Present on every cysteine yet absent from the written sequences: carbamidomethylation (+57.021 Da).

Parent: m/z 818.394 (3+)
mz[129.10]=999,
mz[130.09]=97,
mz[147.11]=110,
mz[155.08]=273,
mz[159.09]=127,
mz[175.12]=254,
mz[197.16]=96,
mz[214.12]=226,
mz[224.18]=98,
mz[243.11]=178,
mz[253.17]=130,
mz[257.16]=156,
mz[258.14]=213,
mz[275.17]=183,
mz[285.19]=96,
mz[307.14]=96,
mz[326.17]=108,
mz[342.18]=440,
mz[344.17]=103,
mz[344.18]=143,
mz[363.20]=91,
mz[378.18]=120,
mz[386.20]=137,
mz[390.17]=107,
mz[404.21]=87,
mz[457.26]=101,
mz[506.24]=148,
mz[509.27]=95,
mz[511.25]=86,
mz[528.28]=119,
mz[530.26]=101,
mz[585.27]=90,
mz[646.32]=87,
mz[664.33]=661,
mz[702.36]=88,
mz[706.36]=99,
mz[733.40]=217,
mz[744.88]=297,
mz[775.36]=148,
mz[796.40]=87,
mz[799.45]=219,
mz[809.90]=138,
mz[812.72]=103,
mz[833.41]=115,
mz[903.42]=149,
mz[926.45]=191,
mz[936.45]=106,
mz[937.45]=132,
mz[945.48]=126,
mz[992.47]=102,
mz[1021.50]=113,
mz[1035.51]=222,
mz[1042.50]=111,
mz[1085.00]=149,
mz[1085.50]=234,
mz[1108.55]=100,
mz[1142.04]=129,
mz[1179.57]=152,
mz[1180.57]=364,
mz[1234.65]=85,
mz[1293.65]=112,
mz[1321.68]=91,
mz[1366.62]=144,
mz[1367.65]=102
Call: (+43.01)-KLGEMWSEQSAKDKQPYEQK - 98%
Modifications: carbamylation on the N-terminus | Elemental formula: C106H165N29O36S | Matched intensity: 42% | Protein: High mobility group protein B2 (HMGB2, P26583) | Position in protein: 128-147 | Precursor neutral mass: 2452.160 Da | Residues the ladder does not order: K1-L2, G3-M5, S7-Q9, A11-K12, D13-Q15, P16-Y17
Annotated peaks: 147.11 y1; 275.17 y2; 404.21 y3; 664.33 y5; 1035.51 y8; 1234.65 y10; 1321.68 y11; 833.41 y14++; 926.45 y15++; 1085.00 y18++; 285.19 b2; 129.10 y1-H2O; 130.09 y1-NH3; 257.16 y2-H2O; 258.14 y2-NH3; 386.20 y3-H2O; 646.32 y5-H2O; 775.36 y6-NH3; 585.27 b5-NH3; 812.72 parent-NH3+++; 390.17 int. PYE; 159.09 Imm-W; 1085.50 y18++ isotope

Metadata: Taxon: Homo sapiens. The sample: clinical group: histologically normal; time: fetal; material: ovary; extract: basic reversed-phase peptide fractionation; method: basic reversed-phase fractionation, LTQ Orbitrap Elite; fraction: 07. Peptides were produced with trypsin as the protease. The fragments were produced by HCD.